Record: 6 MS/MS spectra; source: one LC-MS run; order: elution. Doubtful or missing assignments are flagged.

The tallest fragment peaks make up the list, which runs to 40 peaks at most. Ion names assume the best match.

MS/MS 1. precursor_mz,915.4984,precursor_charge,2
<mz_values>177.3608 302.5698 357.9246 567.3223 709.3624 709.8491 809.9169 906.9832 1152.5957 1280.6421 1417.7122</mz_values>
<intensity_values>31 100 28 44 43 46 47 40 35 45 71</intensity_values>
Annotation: 567.3223: y4; 709.3624: y11^2+; 906.9832: p-NH3^2+; 1152.5957: y9; 1280.6421: y10; 1417.7122: y11
Matches:
1) VISIHQDKLNDYTKR 90%
Precursor error: +1.5 ppm; Matched intensity: 52%; Backbone bonds with an ion: 4 of 14; Protein match: Nephrocystin 3-like N-terminal domain-containing protein (ASPBRDRAFT_211648, A0A1L9U3L0); Position in protein: 1240-1254

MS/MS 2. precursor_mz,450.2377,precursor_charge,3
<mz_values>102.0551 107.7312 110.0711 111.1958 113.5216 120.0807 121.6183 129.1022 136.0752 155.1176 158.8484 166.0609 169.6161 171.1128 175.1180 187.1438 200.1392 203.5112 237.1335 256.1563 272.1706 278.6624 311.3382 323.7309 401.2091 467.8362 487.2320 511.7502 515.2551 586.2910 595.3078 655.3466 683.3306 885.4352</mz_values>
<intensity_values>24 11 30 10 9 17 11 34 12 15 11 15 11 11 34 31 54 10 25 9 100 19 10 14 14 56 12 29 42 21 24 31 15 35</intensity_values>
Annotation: 102.0551: imm E; 110.0711: imm H; 171.1128: internal-GL; 175.1180: y1; 200.1392: a2; 237.1335: internal-VH; 272.1706: y2; 401.2091: y3; 511.7502: y9^2+; 515.2551: y4; 586.2910: y5; 885.4352: y8
Matches:
1) NLVHGLEANEPR 99%
Precursor error: +1.3 ppm; Matched intensity: 52%; Backbone bonds with an ion: 7 of 11; Protein match: fumarate hydratase (ASPBRDRAFT_129876, A0A1L9UEA4); Position in protein: 467-478

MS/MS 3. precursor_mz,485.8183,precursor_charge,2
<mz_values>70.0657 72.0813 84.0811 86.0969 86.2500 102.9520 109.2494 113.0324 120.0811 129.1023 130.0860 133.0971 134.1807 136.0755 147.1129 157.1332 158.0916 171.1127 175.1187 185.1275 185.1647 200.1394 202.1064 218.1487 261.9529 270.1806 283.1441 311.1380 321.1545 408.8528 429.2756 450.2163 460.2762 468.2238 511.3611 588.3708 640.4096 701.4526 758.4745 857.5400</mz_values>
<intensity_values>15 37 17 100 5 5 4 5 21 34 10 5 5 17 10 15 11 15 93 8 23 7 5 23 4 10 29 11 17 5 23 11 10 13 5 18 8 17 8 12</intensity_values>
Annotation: 72.0813: imm V; 84.0811: imm K-NH3; 86.0969: imm L/I; 129.1023: y1-H2O; 130.0860: y1-NH3; 147.1129: y1; 171.1127: b2; 200.1394: y2-H2O; 218.1487: y2; 270.1806: b3; 429.2756: y8^2+; 460.2762: y4; 511.3611: b5; 588.3708: y5; 701.4526: y6; 857.5400: y8
Matches:
1) IGVIKLEAK 99%
Precursor error: -0.2 ppm; Matched intensity: 51%; Backbone bonds with an ion: 7 of 8; Protein match: General stress protein FMN-binding split barrel domain-containing protein (ASPBRDRAFT_28729, A0A1L9UP40); Position in protein: 153-161

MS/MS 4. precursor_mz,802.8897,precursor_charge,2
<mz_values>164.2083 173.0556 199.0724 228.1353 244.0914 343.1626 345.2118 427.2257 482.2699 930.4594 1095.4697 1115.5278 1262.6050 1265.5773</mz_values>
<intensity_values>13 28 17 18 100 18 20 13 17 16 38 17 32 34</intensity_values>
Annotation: 173.0556: b2; 228.1353: internal-GAV; 244.0914: b3; 343.1626: b4; 345.2118: y3; 482.2699: y4; 1115.5278: y10; 1262.6050: y11
Matches:
1) DGAVFADQATFHPTK 90%
Precursor error: +1.1 ppm; Matched intensity: 66%; Backbone bonds with an ion: 6 of 14; Protein match: Rieske domain-containing protein (ASPBRDRAFT_43625, A0A1L9UKJ0); Position in protein: 189-203

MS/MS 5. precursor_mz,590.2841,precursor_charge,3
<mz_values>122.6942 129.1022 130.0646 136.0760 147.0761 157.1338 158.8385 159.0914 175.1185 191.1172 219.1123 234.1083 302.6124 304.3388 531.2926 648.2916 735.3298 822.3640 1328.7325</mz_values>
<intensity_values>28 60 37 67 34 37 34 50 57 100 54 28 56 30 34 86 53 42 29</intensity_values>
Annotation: 175.1185: y1; 191.1172: a2; 219.1123: b2; 531.2926: b5; 648.2916: y5; 735.3298: y6; 822.3640: y7
Matches:
1) AFLQAIESSSSSEQER 90%
Precursor error: +1.7 ppm; Matched intensity: 46%; Backbone bonds with an ion: 6 of 15; Protein match: Uncharacterized protein (ASPBRDRAFT_78426, A0A1L9U7X2); Position in protein: 161-176

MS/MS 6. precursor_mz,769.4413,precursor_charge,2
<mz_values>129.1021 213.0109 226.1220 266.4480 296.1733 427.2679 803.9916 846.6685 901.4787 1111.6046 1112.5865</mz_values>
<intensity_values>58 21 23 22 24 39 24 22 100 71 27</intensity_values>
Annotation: 129.1021: y1-H2O; 296.1733: b3-H2O; 427.2679: b4; 901.4787: y8; 1111.6046: y10
Matches:
1) QGKLPIPGWVDTVK 60%

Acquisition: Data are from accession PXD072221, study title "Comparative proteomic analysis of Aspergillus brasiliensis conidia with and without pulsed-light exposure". Sample: Aspergillus brasiliensis CBS 101740. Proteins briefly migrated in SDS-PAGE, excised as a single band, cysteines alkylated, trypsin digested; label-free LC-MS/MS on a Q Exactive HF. Sample conditions: strain: CBS 101740; material: conidia; treatment: pulsed light; dose: 1.24 J/cm2. The proteins were cleaved with trypsin. Recorded on Q Exactive HF.